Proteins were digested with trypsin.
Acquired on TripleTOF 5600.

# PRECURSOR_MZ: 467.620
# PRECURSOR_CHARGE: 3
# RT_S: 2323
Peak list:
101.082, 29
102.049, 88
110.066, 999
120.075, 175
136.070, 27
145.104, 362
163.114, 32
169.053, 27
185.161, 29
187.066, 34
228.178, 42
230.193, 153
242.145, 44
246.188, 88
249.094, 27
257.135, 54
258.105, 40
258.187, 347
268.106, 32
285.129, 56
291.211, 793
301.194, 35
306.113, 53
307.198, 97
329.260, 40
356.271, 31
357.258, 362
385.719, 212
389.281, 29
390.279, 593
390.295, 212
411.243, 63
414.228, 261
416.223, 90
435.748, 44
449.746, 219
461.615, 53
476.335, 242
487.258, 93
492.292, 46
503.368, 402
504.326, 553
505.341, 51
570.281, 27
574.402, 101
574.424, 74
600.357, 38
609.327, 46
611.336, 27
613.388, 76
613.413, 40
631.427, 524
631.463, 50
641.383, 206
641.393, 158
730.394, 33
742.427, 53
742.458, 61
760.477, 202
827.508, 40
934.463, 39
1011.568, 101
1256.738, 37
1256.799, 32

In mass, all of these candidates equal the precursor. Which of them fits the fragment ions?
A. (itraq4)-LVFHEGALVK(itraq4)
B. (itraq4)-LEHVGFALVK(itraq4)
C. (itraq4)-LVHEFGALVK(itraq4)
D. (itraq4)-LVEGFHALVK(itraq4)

Option A.

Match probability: 99%
Fragment ions: 291.21 = y(1) | 390.28 = y(2) | 503.37 = y(3) | 574.40 = y(4) | 631.43 = y(5) | 760.48 = y(6) | 258.19 = b(1) | 357.26 = b(2) | 504.33 = b(3) | 641.39 = b(4) | 385.72 = b(5)++ | 414.23 = b(6)++ | 449.75 = b(7)++ | 1011.57 = b(8) | 742.46 = y(6)-H2O | 329.26 = a(2) | 476.34 = a(3) | 613.39 = a(4) | 461.62 = parent-H2O+++ | 258.11 = internal-EGA